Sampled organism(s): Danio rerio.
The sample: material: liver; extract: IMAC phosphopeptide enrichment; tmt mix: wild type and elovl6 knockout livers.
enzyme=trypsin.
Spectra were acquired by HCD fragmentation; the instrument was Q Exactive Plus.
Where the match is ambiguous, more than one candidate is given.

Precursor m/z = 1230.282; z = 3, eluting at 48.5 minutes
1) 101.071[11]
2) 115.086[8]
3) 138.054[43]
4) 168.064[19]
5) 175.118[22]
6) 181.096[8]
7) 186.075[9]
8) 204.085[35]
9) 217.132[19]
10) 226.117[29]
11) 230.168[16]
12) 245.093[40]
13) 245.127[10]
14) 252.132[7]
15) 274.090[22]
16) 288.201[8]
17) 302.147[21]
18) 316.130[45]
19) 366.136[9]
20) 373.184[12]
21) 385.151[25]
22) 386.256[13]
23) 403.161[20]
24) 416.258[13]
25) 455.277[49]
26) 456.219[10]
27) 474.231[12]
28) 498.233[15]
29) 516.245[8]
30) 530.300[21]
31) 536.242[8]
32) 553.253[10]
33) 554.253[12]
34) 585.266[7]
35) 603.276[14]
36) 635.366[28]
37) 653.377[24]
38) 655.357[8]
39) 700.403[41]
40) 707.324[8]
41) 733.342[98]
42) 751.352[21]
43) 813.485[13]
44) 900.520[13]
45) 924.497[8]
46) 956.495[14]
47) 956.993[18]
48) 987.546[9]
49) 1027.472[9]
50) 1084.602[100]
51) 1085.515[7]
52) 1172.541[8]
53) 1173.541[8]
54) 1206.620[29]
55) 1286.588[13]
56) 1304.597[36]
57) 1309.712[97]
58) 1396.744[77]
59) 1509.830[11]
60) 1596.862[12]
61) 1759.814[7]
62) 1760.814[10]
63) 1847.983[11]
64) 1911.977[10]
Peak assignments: 175.118 is y1; 288.201 is y2; 416.258 is y3; 530.300 is y4; 700.403 is y6; 813.485 is y7; 900.520 is y8; 987.546 is y9; 1084.602 is y10; 1309.712 is y12; 655.357 is y12^2; 1396.744 is y13; 1509.830 is y14; 1596.862 is y15; 1911.977 is y18; 956.495 is y18^2; 386.256 is b2; 553.253 is b3; 751.352 is b5; 1304.597 is b11; 1847.983 is y18-CH4SO; 924.497 is y18-CH4SO^2; 455.277 is b3-H3PO4; 653.377 is b5-H3PO4; 733.342 is b5-H2O; 1085.515 is b9-H2O; 1172.541 is b10-H2O; 1206.620 is b11-H3PO4; 1286.588 is b11-H2O; 1759.814 is b16-H2O; 217.132 is int. PF-CO; 226.117 is int. PQ; 245.093 is int. PM(ox); 245.127 is int. PF; 302.147 is int. PFG; 316.130 is int. PM(ox)A; 373.184 is int. PFGA; 403.161 is int. PM(ox)AS; 474.231 is int. PFGAT; 516.245 is int. PM(ox)ASI; 554.253 is int. PPSASN; 603.276 is int. PM(ox)ASIS; 101.071 is immonium Q; 230.168 is intact tag; 956.993 is y18^2 13C; 1173.541 is b10-H2O 13C; 1760.814 is b16-H2O 13C
Best candidate: (tmt)-GVS(ph)PTPPSASNPFGATPM(ox)ASISPQPSSLGLNQLR
Match probability: 99%
PTMs: a TMT 6/10/11-plex tag on the N-terminus, phosphorylation on S3 and oxidation on M18; Chemical formula: C154[13C]4H256N42[15N]O54PS; Intensity explained: 80%; Bonds covered: 18 of 33; Measured neutral mass: 3687.824 Da; Order not shown by the fragments: G1-V2, P4-T5, P6-N11, P12-T16, P17-A19, P23-Q24, G29-L30